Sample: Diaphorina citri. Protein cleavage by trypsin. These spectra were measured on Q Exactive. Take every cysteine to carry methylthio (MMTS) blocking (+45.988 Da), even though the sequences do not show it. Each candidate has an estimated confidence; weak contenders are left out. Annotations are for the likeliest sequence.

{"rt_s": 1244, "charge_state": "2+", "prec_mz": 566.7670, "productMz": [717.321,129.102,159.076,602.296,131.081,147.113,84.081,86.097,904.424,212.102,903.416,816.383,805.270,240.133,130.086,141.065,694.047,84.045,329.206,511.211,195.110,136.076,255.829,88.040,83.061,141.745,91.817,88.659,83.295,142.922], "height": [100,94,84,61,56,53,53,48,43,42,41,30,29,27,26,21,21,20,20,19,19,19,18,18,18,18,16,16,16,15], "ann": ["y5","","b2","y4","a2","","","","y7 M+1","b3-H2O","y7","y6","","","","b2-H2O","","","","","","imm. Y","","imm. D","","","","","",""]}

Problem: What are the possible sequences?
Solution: ASASVDYYTR
Confidence in the match: 99%